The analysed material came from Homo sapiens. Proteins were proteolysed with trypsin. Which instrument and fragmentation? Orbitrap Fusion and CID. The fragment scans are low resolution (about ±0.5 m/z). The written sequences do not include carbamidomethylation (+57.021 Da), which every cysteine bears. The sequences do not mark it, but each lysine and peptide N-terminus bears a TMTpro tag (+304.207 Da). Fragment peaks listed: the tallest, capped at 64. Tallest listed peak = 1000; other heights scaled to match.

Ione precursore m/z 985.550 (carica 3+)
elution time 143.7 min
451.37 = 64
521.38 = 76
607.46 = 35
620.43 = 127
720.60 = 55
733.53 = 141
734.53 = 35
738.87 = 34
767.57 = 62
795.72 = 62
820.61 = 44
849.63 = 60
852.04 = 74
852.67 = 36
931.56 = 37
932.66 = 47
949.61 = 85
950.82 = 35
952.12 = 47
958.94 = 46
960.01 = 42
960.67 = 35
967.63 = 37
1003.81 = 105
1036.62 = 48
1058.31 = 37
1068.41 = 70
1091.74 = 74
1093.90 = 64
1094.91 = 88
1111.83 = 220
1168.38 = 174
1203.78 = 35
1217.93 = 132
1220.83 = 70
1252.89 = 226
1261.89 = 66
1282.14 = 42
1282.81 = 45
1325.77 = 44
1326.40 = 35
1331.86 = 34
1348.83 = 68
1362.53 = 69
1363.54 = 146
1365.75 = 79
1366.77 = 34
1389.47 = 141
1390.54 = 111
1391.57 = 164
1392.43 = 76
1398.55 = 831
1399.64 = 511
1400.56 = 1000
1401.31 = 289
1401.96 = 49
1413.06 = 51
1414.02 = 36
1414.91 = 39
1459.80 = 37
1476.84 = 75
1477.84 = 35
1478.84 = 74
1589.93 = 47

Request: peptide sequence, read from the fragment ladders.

The neutral mass is 2953.628 Da for the 3+ precursor at m/z 985.550.

y-ion ladder, read starting at the C-terminus, from H2O plus a proton (19.018):
y1 451.37: +432.35 = K(+304.21)
y2 607.46: +156.09 = R
y3 720.60: +113.14 = L/I
y4 849.63: +129.03 = E
y6 1091.74: +242.11 = a gap consistent with E + L/I, or N + Q
y7 1220.83: +129.09 = E
y8 1348.83: +128.00 = Q
y9 1476.84: +128.01 = Q
Whole peptide (MH+) minus the last y ion: 1477.80 = a gap, left open

b ions read from the N-terminal end; the starting point is a proton (1.007):
b2 521.38: +520.37 = a gap consistent with D + T, or E + S, after taking off the terminal +304.21
b3 620.43: +99.05 = V
b4 733.53: +113.10 = L/I
b5 820.61: +87.08 = S
b6 949.61: +129.00 = E
b7 1036.62: +87.01 = S
b(n) 1365.75: +329.13 = a gap, left open
b(n) 1478.84: +113.09 = L/I

Sequence with mass gaps: {520.37}VLSES{329.13}LQQE{242.11}ELRK. Leu and Ile weigh the same, so both are written L.

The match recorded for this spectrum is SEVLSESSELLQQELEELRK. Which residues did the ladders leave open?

520.37 = [TMTpro]-SE (calculated 520.282)
329.13 = SEL (calculated 329.159)
242.11 = LE (calculated 242.127)
The peptide's calculated mass is 2953.610 Da.

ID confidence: 0.99
Peak labels:
m/z 451.37: y_1
m/z 521.38: b_2
m/z 607.46: y_2
m/z 620.43: b_3
m/z 720.60: y_3
m/z 733.53: b_4
m/z 734.53: b_4 13C
m/z 820.61: b_5
m/z 849.63: y_4
m/z 852.04: y_11 2+
m/z 931.56: b_6-H2O
m/z 949.61: b_6
m/z 1003.81: y_14 2+
m/z 1036.62: b_7
m/z 1091.74: y_6
m/z 1111.83: y_16 2+
m/z 1168.38: y_17 2+
m/z 1203.78: y_7-NH3
m/z 1217.93: y_18 2+
m/z 1220.83: y_7
m/z 1252.89: b_19 2+
m/z 1331.86: y_8-NH3
m/z 1348.83: y_8
m/z 1365.75: b_10
m/z 1366.77: b_10 13C
m/z 1476.84: y_9
m/z 1477.84: y_9 13C
m/z 1478.84: b_11